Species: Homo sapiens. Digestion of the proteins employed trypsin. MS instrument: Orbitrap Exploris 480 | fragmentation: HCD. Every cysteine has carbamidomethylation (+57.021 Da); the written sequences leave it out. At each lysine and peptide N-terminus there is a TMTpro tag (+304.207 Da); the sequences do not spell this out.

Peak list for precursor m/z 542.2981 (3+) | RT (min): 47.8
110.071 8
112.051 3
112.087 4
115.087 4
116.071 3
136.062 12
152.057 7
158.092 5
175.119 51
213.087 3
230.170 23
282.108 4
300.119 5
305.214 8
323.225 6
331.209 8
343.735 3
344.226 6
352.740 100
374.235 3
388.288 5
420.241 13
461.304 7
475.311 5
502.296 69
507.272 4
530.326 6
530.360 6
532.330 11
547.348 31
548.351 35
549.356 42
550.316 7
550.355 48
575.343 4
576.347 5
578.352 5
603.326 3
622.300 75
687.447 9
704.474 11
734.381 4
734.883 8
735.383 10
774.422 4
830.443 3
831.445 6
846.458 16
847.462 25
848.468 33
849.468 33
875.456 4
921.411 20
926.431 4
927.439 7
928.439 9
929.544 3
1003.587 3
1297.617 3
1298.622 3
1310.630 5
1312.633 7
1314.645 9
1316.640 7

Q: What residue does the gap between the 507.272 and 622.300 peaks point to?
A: The interval measures 115.028 and matches aspartate (D), residue mass 115.027.

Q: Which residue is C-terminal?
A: Arginine (R).

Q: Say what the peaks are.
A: 112.087 -> immonium R-NH3, 158.092 -> y1-NH3, 175.119 -> y1, 213.087 -> internal-DP, 282.108 -> internal-SDP-H2O, 300.119 -> internal-SDP, 305.214 -> tag ion, 344.226 -> y3-NH3^2+, 352.740 -> y3^2+, 420.241 -> b1, 502.296 -> y6^2+, 507.272 -> b2, 530.360 -> internal-PK, 603.326 -> y8^2+, 622.300 -> b3, 687.447 -> y3-NH3, 704.474 -> y3, 921.411 -> b6, 1003.587 -> y6

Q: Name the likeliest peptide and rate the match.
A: DSDPSDPKR - 99%